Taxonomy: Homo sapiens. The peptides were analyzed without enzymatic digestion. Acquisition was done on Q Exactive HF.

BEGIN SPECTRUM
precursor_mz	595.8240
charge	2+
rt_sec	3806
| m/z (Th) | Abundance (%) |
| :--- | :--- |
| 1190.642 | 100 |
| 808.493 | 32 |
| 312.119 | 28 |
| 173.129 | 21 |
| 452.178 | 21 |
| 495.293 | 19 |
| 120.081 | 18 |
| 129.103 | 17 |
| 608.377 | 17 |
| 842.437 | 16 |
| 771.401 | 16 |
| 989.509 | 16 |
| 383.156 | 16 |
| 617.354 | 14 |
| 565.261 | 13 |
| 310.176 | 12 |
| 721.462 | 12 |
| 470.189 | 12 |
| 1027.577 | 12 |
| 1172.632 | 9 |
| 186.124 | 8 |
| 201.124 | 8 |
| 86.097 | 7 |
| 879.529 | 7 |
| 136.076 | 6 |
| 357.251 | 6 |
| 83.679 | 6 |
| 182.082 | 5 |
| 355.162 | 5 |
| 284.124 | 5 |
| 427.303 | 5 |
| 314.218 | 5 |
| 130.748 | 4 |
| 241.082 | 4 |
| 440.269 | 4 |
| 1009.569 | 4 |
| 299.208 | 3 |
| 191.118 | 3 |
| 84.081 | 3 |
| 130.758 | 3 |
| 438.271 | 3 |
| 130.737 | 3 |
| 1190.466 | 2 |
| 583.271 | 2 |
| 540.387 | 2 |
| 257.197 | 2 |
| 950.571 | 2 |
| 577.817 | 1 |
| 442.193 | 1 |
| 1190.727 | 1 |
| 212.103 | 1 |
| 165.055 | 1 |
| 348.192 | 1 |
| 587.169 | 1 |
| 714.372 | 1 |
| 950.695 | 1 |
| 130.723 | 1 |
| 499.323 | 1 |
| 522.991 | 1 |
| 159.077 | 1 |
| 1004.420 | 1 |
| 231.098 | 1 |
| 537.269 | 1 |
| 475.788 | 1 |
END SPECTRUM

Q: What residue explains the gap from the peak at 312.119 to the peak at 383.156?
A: A difference of 71.037 is observed; it matches alanine (A), residue mass 71.037.

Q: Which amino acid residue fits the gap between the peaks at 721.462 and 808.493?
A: gap=87.031; residue=serine (S); residue mass=87.032

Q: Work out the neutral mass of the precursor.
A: (m/z − 1.00728) × 2 = 1189.633 Da.

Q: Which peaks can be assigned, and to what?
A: 182.08: y1, 310.18: y2, 438.27: y3, 495.29: y4, 608.38: y5, 721.46: y6, 808.49: y7, 879.53: y8, 440.27: y8^2, 950.57: y9, 475.79: y9^2, 241.08: b2, 312.12: b3, 383.16: b4, 470.19: b5, 583.27: b6, 1009.57: b10, 452.18: b5-H2O, 565.26: b6-H2O, 284.12: a3, 355.16: a4, 442.19: a5, 1190.64: prec, 159.08: AS internal, 186.12: GK internal, 257.20: KK internal, 299.21: LGK internal, 314.22: GKK internal, 427.30: LGKK internal, 84.08: imm. K-NH3, 86.10: imm. L/I, 136.08: imm. Y

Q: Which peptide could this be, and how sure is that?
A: (pyro)-QEAASLLGKKY
Probability correct: 99%
Probably co-isolated: SIFAGQNDPLK/2 at m/z 595.31, with 201.12: b2, 348.19: b3, 357.25: y3, 771.40: y7, 842.44: y8, 989.51: y9